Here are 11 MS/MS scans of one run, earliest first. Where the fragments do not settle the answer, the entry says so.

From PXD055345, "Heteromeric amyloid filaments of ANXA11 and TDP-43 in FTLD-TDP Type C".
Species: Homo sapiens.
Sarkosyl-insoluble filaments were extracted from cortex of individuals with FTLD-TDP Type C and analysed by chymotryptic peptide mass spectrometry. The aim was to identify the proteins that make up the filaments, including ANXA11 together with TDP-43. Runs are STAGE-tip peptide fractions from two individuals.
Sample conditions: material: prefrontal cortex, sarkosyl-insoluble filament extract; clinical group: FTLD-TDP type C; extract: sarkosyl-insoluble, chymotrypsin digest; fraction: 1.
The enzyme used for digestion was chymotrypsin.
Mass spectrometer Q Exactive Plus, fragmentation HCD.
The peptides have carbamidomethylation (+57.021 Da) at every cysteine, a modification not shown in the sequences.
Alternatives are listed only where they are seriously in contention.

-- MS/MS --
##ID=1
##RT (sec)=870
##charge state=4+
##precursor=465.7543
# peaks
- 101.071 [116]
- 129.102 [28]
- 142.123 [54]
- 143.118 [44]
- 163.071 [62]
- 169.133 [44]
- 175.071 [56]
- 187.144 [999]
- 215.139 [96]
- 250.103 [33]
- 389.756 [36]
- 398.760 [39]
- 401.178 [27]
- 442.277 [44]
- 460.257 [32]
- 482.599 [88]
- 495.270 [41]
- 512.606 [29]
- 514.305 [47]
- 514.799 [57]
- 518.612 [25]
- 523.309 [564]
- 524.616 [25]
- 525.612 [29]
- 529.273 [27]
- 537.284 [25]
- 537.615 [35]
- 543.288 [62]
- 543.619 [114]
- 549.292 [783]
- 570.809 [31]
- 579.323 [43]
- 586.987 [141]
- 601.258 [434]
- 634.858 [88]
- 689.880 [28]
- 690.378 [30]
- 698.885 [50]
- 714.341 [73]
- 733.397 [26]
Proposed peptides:
* TIAEERDKRLAAKQSSG (prob. 90%)
Peak identities:
y2 163.071
y3 250.103
y10 2+ 523.309
y13 3+ 482.599
y14 3+ 525.612
y15 3+ 549.292
y16 3+ 586.987
b2 215.139
y10-H2O 2+ 514.305
y10-NH3 2+ 514.799
a2 187.144
internal-SS 175.071
internal-ERD 401.178
internal-ERDK 529.273
imm(Q) 101.071

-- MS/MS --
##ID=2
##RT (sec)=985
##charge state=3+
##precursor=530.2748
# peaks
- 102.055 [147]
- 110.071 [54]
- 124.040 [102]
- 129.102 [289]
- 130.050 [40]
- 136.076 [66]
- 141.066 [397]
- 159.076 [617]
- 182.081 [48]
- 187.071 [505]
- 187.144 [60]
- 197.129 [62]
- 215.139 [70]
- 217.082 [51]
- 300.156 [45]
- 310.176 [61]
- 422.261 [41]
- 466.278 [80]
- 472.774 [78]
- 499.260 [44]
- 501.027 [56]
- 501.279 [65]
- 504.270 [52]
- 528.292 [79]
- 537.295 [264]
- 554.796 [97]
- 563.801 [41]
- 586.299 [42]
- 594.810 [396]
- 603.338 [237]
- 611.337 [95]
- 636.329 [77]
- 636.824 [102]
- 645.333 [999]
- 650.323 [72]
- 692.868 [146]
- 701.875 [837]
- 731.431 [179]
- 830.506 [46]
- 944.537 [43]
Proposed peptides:
* GELTDENVKHRKY (prob. 99%)
Peak identities:
y1 182.081
y2 310.176
y3 466.278
y4 603.338
y5 731.431
y6 830.506
y7 944.537
y7 2+ 472.774
y8 2+ 537.295
y9 2+ 594.810
y10 2+ 645.333
y11 2+ 701.875
b2 187.071
b3 300.156
y8-H2O 2+ 528.292
y10-H2O 2+ 636.329
y10-NH3 2+ 636.824
y11-H2O 2+ 692.868
a2 159.076
internal-LT-CO 187.144
internal-LT-H2O 197.129
internal-LT 215.139
internal-TD 217.082
internal-KHR 422.261
imm(E) 102.055
imm(H) 110.071
imm(Y) 136.076

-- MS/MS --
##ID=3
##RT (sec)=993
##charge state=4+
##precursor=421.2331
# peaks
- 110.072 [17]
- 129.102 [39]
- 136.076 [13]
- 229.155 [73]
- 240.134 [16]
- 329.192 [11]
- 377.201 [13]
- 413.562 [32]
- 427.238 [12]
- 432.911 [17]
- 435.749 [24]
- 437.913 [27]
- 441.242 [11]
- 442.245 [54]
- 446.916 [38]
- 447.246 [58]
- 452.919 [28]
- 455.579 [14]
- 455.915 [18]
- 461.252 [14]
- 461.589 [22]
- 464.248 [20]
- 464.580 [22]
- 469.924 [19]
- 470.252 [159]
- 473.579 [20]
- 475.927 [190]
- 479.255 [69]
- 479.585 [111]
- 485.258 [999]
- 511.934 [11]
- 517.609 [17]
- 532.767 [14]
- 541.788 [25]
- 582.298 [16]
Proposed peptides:
* ESRKRAAAPDRTNPL (prob. 99%)
Peak identities:
y2 229.155
b5 2+ 329.192
b8 2+ 435.749
b10 2+ 541.788
b11 3+ 413.562
b12 3+ 447.246
b13 3+ 485.258
b14 3+ 517.609
b8-NH3 2+ 427.238
internal-AAP 240.134

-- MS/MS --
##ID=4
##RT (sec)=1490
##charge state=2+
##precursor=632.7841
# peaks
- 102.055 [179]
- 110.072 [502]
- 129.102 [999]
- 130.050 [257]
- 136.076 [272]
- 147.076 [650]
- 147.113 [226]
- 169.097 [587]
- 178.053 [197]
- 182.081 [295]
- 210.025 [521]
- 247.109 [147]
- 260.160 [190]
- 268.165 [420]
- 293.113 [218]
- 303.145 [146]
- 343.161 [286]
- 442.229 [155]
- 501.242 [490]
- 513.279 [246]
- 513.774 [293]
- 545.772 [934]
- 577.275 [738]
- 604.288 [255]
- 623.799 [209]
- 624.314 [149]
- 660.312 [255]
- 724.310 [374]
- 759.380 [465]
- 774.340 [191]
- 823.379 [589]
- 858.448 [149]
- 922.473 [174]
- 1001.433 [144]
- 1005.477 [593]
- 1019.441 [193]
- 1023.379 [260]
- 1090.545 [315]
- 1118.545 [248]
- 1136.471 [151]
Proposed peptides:
* KLTSENCEHF (prob. 90%)
Peak identities:
y2 303.145
y8 1023.379
y9 1136.471
imm(E) 102.055
imm(H) 110.072

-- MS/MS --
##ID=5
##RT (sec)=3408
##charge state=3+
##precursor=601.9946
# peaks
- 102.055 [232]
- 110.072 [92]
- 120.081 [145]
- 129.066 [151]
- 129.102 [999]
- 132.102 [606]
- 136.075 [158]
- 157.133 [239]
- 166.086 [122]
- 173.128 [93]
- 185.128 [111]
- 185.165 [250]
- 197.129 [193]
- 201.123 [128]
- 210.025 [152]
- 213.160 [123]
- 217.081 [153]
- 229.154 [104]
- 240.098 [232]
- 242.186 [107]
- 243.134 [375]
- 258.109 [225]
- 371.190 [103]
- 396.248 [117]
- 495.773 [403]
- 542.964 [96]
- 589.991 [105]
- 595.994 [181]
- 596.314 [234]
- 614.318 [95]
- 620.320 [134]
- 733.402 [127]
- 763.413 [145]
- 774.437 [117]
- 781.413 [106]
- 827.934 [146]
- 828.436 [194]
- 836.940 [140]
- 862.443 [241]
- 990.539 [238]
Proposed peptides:
* EQLKDGKTTVKDLSEL (prob. 90%)
Peak identities:
y1 132.102
b2 258.109
b3 371.190
b5 614.318
b15 2+ 836.940
y2-H2O 243.134
b2-H2O 240.098
b7-H2O 781.413
b14-H2O 2+ 763.413
b15-H2O 2+ 827.934
a1 102.055
parent-H2O 3+ 595.994
parent-NH3 3+ 596.314
b15-H2O 2+ isotope 828.436

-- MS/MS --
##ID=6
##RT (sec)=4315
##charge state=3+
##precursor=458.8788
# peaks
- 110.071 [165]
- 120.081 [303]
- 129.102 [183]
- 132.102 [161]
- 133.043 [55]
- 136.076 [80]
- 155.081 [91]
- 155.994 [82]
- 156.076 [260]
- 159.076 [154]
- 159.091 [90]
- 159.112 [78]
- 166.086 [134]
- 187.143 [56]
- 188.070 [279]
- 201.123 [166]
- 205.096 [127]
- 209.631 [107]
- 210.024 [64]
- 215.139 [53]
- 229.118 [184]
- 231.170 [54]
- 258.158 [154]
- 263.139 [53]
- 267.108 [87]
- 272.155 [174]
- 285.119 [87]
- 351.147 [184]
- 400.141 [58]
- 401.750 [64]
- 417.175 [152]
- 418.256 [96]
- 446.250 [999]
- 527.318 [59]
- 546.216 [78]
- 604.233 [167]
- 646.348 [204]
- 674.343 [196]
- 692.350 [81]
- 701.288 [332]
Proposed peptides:
* ARAFPMPGFDEH (prob. 99%)
Peak identities:
y1 156.076
y2 285.119
y3 400.141
y5 604.233
y6 701.288
y6 2+ 351.147
b4 446.250
b5 2+ 272.155
b6 674.343
y2-H2O 267.108
a4 418.256
a6 646.348
internal-PG 155.081
internal-GF 205.096
internal-PGFD 417.175
internal-PGFDE 546.216
imm(H) 110.071
imm(F) 120.081

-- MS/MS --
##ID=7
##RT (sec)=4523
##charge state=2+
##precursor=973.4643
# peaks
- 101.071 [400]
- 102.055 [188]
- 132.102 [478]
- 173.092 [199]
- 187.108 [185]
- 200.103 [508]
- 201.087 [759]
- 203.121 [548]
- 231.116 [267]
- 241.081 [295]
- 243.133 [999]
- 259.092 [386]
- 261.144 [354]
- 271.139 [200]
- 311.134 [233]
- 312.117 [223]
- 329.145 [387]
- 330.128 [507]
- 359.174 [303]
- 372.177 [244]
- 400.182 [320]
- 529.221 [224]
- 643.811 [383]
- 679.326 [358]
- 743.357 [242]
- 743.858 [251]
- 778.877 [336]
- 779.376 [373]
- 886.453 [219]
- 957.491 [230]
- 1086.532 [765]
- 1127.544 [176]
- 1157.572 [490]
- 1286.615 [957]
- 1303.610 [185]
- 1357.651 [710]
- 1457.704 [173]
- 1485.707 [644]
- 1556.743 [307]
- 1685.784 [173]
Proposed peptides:
* MVQNGLSRAEAEAQAEEL (prob. 99%)
Peak identities:
y1 132.102
y2 261.144
y12 1303.610
b2 231.116
b3 359.174
b8 886.453
b9 957.491
b10 1086.532
b11 1157.572
b12 1286.615
b12 2+ 643.811
b13 1357.651
b13 2+ 679.326
b14 1485.707
b14 2+ 743.357
b15 1556.743
b15 2+ 778.877
b16 1685.784
y2-H2O 243.133
y3-H2O 372.177
a2 203.121
a14 1457.704
internal-AE-CO 173.092
internal-AQ 200.103
internal-AE 201.087
internal-EE-H2O 241.081
internal-EE 259.092
internal-AQA 271.139
internal-EAQ-H2O 311.134
internal-EAE-H2O 312.117
internal-EAQ 329.145
internal-EAE 330.128
internal-AEAQ 400.182
imm(Q) 101.071
imm(E) 102.055
b14 2+ isotope 743.858
b15 2+ isotope 779.376

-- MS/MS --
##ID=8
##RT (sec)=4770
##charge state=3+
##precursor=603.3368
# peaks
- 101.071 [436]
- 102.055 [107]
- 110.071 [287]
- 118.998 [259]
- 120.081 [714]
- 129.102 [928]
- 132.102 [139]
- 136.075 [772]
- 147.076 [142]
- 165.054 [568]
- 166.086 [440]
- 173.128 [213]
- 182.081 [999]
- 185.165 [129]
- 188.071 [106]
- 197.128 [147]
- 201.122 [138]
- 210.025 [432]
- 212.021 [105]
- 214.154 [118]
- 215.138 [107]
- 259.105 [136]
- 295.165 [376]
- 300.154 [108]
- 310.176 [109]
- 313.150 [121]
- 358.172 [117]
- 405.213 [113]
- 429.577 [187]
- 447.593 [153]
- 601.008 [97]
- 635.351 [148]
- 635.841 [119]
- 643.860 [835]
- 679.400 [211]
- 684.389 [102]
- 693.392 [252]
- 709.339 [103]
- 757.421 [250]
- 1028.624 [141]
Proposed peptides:
* KIKIM[Oxidation]GELVSNGVQIY (prob. 90%)
Peak identities:
y1 182.081
y2 295.165
b9 1028.624
b12 2+ 643.860
b13 2+ 693.392
b14 2+ 757.421
y3-H2O 405.213
b12-NH3 2+ 635.351
b13-H2O 2+ 684.389
internal-SNG 259.105
internal-GEL 300.154
internal-VSNG 358.172
imm(Q) 101.071
imm(E) 102.055
imm(Y) 136.075

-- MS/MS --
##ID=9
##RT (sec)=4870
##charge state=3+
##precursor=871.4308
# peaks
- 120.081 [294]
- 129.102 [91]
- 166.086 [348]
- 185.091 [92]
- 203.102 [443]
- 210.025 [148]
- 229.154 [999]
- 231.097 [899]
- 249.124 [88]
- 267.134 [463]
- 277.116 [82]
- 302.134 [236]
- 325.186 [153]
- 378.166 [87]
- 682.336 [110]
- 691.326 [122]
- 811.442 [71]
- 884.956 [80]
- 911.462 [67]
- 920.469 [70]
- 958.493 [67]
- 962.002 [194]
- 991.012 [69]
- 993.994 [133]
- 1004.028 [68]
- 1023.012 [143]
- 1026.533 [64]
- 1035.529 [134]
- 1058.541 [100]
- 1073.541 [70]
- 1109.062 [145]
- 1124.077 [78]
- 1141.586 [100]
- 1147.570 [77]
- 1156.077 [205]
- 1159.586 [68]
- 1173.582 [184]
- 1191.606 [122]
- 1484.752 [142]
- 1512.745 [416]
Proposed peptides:
* TEAPLNPKANREKMTQIM[Oxidation]FETF (prob. 75%)
* TEAPLNPKANREKM[Oxidation]TQIMFETF (prob. 15%)
Same sequence; the site is what is uncertain.
Peak identities for the leading candidate:
y1 166.086
y2 267.134
y16 2+ 993.994
y19 2+ 1156.077
y20 2+ 1191.606
b2 231.097
b3 302.134
b17 2+ 962.002
b18 2+ 1035.529
b19 2+ 1109.062
b20 2+ 1173.582
y2-H2O 249.124
y3-H2O 378.166
y12-CH4SO 1512.745
y19-CH4SO 2+ 1124.077
y19-NH3 2+ 1147.570
b18-H2O 2+ 1026.533
a2 203.102
internal-FE 277.116
internal-PLN 325.186
imm(F) 120.081

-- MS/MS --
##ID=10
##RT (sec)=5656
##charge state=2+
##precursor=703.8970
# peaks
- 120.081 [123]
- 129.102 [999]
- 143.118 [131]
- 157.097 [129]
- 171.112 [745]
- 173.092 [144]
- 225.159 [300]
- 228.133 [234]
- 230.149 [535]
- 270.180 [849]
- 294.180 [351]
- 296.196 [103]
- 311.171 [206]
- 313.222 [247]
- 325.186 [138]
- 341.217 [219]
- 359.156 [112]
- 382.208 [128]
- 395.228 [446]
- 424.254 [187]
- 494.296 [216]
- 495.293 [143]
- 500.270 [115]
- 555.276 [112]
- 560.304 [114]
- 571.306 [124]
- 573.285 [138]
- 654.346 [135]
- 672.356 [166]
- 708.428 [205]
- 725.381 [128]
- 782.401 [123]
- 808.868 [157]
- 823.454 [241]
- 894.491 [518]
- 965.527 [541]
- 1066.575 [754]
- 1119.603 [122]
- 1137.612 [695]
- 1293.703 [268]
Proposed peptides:
* IGVATAADTLVTKF (prob. 99%)
Peak identities:
y2 294.180
y3 395.228
y4 494.296
y6 708.428
y7 823.454
y8 894.491
y9 965.527
y10 1066.575
y11 1137.612
y13 1293.703
b2 171.112
b3 270.180
b4 341.217
y11-H2O 1119.603
y11-H2O 2+ 560.304
b5-H2O 424.254
b6-H2O 495.293
b9-H2O 782.401
a2 143.118
a4 313.222
internal-GV-CO 129.102
internal-GV 157.097
internal-AT 173.092
internal-GVA 228.133
internal-TK 230.149
internal-TAAD 359.156
imm(F) 120.081

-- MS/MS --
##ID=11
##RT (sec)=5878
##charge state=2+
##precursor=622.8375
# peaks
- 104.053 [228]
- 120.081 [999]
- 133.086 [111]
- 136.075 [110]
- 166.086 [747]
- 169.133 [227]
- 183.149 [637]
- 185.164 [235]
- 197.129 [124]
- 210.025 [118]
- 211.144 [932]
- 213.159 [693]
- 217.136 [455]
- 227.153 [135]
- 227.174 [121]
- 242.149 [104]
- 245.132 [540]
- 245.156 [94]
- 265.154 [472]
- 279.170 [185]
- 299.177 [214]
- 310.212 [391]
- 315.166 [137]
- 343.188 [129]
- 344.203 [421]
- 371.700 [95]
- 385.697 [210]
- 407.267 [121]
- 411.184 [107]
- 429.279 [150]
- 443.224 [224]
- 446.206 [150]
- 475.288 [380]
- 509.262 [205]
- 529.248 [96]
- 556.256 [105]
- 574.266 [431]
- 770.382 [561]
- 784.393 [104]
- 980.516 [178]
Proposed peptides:
* MSGGLQPVPIVF (prob. 90%)
Peak identities:
y1 166.086
y2 265.154
y4 475.288
b5 446.206
b6 574.266
b8 770.382
b10 980.516
b6-H2O 556.256
internal-VPI 310.212
internal-SGGL 315.166
internal-PVPI 407.267
imm(M) 104.053
imm(F) 120.081